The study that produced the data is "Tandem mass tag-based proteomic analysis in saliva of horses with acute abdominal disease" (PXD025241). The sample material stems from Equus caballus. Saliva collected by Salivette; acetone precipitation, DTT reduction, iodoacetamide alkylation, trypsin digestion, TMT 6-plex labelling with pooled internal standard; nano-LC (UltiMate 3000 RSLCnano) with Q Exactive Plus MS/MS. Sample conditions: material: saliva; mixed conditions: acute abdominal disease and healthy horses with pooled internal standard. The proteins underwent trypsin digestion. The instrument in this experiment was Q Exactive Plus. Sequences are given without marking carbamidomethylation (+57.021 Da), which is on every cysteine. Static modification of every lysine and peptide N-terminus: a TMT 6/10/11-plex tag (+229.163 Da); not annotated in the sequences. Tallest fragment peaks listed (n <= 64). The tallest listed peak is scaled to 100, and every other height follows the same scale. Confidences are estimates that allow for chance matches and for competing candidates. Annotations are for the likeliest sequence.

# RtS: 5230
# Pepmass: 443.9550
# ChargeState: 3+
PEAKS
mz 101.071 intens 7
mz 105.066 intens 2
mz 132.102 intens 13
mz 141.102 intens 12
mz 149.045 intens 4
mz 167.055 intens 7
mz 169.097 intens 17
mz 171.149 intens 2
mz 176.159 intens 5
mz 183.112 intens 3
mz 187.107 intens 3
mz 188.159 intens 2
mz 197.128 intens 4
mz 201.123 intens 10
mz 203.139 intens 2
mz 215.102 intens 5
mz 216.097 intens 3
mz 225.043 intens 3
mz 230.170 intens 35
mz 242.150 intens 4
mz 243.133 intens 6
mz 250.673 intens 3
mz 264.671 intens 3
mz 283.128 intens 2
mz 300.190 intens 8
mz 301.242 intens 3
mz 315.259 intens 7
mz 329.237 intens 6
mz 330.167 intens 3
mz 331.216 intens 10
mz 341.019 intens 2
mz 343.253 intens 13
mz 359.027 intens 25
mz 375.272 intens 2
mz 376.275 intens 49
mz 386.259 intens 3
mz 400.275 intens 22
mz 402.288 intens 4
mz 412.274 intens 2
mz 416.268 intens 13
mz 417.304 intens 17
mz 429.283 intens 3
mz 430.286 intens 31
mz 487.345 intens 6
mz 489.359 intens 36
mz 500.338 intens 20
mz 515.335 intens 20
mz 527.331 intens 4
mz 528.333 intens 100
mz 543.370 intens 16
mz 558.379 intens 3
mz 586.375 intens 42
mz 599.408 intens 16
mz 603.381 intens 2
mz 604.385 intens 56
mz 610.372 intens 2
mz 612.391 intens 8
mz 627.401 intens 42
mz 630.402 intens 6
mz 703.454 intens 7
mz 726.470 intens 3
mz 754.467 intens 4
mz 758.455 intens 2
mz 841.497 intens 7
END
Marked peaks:
* 376.28 = y1 +K
* 489.36 = y2 +L
* 604.39 = y3 +D
* 703.45 = y4 +V
* 343.25 = b1 +I
* 400.28 = b2 +G
* 528.33 = b3 +Q
* 627.40 = b4 +V
* 726.47 = b5 +V
* 841.50 = b6 +D
* 586.38 = y3-H2O
* 610.37 = b4-NH3
* 315.26 = a1
* 500.34 = a3
* 599.41 = a4
* 187.11 = VD-CO internal
* 215.10 = VD internal
* 101.07 = imm Q
* 230.17 = whole tag
Proposed sequence: IGQVVDLK
Confidence in the match: 99%
Molecular formula: C55[13C]8H110N12[15N]2O16 | Mass error: -0.1 ppm | Share of listed intensity explained: 60% | Precursor neutral mass: 1328.843 Da